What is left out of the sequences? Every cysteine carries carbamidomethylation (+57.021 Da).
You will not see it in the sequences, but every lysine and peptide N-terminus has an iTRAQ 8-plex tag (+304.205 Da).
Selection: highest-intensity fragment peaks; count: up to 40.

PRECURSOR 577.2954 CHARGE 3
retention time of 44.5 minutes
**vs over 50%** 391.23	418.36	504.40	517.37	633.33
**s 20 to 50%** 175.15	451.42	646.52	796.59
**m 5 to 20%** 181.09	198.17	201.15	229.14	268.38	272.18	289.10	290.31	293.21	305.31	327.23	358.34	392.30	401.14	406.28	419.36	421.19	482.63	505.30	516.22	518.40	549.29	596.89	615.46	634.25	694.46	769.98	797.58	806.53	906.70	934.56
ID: LVECQYELTDR
Confidence: 0.99
Alternative assignments: none close
Modifications: only the fixed ones; Theoretical neutral mass: 1728.8659 Da; Protein match: ARF GTPase-activating protein GIT1 (Git1, Q9Z272); Protein positions: 219-229
Labelled peaks:
m/z 175.15: y1
m/z 272.18: y2-H2O
m/z 290.31: y2
m/z 391.23: y3
m/z 392.30: y3 isotope
m/z 418.36: b1
m/z 419.36: b1 isotope
m/z 504.40: y4
m/z 505.30: y4 isotope
m/z 517.37: b2
m/z 518.40: b2 isotope
m/z 549.29: b6^2+
m/z 633.33: y5
m/z 634.25: y5 isotope
m/z 646.52: b3
m/z 796.59: y6
m/z 797.58: y6 isotope
m/z 806.53: b4
m/z 934.56: b5

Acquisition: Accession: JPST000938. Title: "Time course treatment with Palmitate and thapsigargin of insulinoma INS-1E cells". The sample comes from Rattus rattus. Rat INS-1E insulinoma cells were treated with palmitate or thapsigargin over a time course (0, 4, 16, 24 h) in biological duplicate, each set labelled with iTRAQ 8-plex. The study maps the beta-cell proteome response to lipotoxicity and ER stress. Sample conditions: material: INS-1E insulinoma cells; strain: INS-1E. Protein cleavage by trypsin. Spectra from LTQ Orbitrap Velos, fragmentation method CID. Fragments were measured at unit resolution, so match them within 0.5 m/z.